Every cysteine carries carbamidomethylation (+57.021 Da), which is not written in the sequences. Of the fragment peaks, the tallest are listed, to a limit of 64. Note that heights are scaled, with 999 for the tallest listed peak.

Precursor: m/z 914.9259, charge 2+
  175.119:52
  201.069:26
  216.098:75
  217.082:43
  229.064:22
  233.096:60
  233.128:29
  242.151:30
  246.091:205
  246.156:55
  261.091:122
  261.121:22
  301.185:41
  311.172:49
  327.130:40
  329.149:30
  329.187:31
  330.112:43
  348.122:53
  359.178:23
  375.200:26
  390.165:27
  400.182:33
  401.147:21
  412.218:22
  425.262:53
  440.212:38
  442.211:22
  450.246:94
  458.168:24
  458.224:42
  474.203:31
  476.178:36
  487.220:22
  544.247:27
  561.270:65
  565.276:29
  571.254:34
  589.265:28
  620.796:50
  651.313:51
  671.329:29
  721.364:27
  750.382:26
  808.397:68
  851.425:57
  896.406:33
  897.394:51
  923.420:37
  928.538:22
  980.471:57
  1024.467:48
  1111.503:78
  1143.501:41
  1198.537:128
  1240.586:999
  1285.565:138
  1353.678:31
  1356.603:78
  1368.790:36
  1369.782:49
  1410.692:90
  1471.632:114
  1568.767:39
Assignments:
y1+: 175.119
int. SAG: 216.098
int. ES: 217.082
a2+: 233.096
int. AGL: 242.151
y2+: 246.156
b2+: 261.091
b3-H2O+: 330.112
b3+: 348.122
y3+: 375.200
int. PYE: 390.165
b4-H2O+: 401.147
b5-H2O+: 458.168
b5+: 476.178
y4-NH3+: 487.220
a6+: 561.270
b6-H2O+: 571.254
b6+: 589.265
y10++: 620.796
y5+: 651.313
y6+: 750.382
y7+: 851.425
y8+: 980.471
y10+: 1240.586
y11+: 1353.678
y12+: 1410.692
y14+: 1568.767
Hits: {"MESAGLPYETVFEEAR": "99%"}
Modified residues: none | Error: +1.3 ppm | Matched intensity: 54% | Cleavages seen: 12 of 15 | Source protein: Homoserine dehydrogenase (Pden_3678, A1B8A1) | Organism: Paracoccus denitrificans | Observed mass: 1827.837 Da | Stretches of unproven order: M1-E2, P7-Y8, F12-E13
Probably co-isolated: MNIDASSSTDSGVDFGAR/2 at m/z 915.40, with b2+ 246.091, b3+ 359.178, y4+ 450.246, b4+ 474.203, y5+ 565.276, y7+ 721.364, y8+ 808.397, y9+ 923.420, y10+ 1024.467, y11+ 1111.503, y12+ 1198.537, y13+ 1285.565, y14+ 1356.603, y15+ 1471.632

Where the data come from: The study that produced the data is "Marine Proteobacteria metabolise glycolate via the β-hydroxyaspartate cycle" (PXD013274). Taxonomy: Paracoccus denitrificans PD1222. Sample conditions: strain: PD1222; material: cells; time: mid-exponential phase; extract: SDS lysate, tryptic peptides (SP3). Cleavage enzyme: trypsin. The data come from Q Exactive.